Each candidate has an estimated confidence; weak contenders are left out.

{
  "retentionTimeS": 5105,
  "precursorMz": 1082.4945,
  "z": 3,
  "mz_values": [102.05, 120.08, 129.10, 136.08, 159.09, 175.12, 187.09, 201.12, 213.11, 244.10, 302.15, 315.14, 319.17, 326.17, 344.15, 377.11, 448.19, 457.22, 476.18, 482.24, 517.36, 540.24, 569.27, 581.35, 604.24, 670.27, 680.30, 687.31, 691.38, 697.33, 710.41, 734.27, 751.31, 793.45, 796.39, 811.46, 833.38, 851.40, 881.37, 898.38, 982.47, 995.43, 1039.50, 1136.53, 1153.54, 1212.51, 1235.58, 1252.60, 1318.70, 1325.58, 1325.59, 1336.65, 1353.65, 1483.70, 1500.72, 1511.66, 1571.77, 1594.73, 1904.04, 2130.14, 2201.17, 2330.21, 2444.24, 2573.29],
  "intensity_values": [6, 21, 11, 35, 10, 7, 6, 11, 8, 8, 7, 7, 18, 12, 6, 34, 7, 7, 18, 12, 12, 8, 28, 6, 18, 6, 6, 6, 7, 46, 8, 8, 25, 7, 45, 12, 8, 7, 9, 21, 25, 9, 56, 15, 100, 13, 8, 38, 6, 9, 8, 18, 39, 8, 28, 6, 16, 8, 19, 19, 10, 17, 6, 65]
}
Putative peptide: NDM[Oxidation]VQFFGEQLEGYAFTVNGWVQSYGSR, firm
Calculated mass: 3244.4560 Da
Matched intensity: 66%
Observed mass: 3244.462 Da
Stretches of unproven order: N1-M3, G8-Q10, E12-G13, G26-S27
Fragment ions:
  1153.54 y10
  1039.50 y9
  697.33 y6
  796.39 y7
  1353.65 y12
  1252.60 y11
  136.08 immonium Y
  377.11 b3
  569.27 y5
  1500.72 y13
  982.47 y8
  751.31 b6
  898.38 b7
  120.08 immonium F
  319.17 y3
  476.18 b4
  604.24 b5
  1571.77 y14
  1212.51 b10
  482.24 y4
  159.09 immonium W
  1325.58 b11
  1235.58 y11-NH3
  540.24 b5-CH4SO
  1483.70 y13-NH3
  448.19 a4
  175.12 y1
  302.15 y3-NH3
  1511.66 b13
  687.31 b6-CH4SO
  102.05 immonium E
  680.30 y6-NH3

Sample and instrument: Digest: trypsin.